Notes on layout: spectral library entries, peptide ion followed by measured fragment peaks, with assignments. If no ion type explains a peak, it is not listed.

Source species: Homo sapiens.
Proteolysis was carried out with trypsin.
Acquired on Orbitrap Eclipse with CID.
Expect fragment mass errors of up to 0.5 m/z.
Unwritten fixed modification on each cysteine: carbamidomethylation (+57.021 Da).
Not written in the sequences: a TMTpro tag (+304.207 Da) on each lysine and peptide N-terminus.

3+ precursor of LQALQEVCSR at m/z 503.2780
262.16	9	y2+
309.28	31	b3++
325.82	3	y5++
365.75	80	b4++
380.77	14	y6-H2O++
389.78	28	y6++
404.25	3	y3-H2O+
418.34	5	b1+
422.24	36	y3+
423.20	2	y3+ iso1
429.77	22	b5++
446.25	13	y7++
481.74	5	y8++
485.36	3	b6-H2O++
494.32	54	b6++
521.26	48	y4+
522.17	3	y4+ iso1
543.83	27	b7++
546.38	17	b2+
617.46	100	b3+
618.56	5	b3+ iso1
650.33	61	y5+
651.25	5	y5+ iso1
667.48	2	b9++
730.51	37	b4+
731.47	3	b4+ iso1
760.33	3	y6-H2O+
761.38	9	y6-NH3+
778.37	68	y6+
779.39	7	y6+ iso1
858.52	6	b5+
891.49	3	y7+
Confidence: very strong, 99%

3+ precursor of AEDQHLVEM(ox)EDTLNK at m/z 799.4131
443.38	76	b5++
451.36	25	y1+
452.39	8	y1+ iso1
500.00	49	b6++
549.62	34	b7++
565.41	100	y2+
566.31	27	y2+ iso1
614.12	53	b8++
620.31	53	b3+
621.36	21	b3+ iso1
678.46	40	y3+
679.42	18	y3+ iso1
687.32	15	b9++
748.46	32	b4+
752.17	42	b10++
779.48	37	y4+
780.46	18	y4+ iso1
809.58	16	b11++
860.21	33	b12++
885.55	12	b5+
894.42	34	y5+
895.46	11	y5+ iso1
916.87	48	b13++
981.53	8	b6-NH3+
998.47	15	b6+
1023.64	16	y6+
1097.60	15	b7+
1299.70	11	y8+
1398.86	9	y9+
Confidence: very strong, 99%

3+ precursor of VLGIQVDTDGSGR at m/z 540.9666
232.17	4	y2+
319.25	6	y3+
376.26	23	y4+
394.74	17	y8-H2O++
403.73	16	y8++
404.35	10	b1+
408.37	70	b5++
457.86	100	b6++
467.81	31	y9++
491.25	24	y5+
515.31	13	b7++ or y10-H2O++
517.43	13	b2+
565.94	29	b8++
574.44	64	b3+
592.31	29	y6+
614.41	5	b9-H2O++
651.94	6	b10++
687.49	55	b4+
689.33	26	y7-H2O+
695.50	13	b11++
707.35	84	y7+
708.42	5	y7+ iso1
788.42	24	y8-H2O+
806.39	52	y8+
807.36	4	y8+ iso1
815.59	42	b5+
914.72	4	b6+
934.50	8	y9+
Confidence: very strong, 99%

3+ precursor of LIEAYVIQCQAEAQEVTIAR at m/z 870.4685
460.30	65	y4+
461.31	21	y4+ iso1
559.38	24	y5+
688.53	50	y6+ or y12++
731.41	21	b4+
797.77	100	b11++
798.45	17	y7-H2O+
816.50	38	y7+
817.52	18	y7+ iso1
887.60	30	y8+
888.54	15	y8+ iso1
894.55	25	b5+
952.57	31	b14-H2O++
993.65	54	b6+
994.66	31	b6+ iso1
1016.55	38	y9+
1017.62	23	y9+ iso1
1026.40	73	b15++
1087.61	23	y10+
1106.71	53	b7+
1107.76	47	b7+ iso1
1234.78	27	b8+
Confidence: very strong, 99%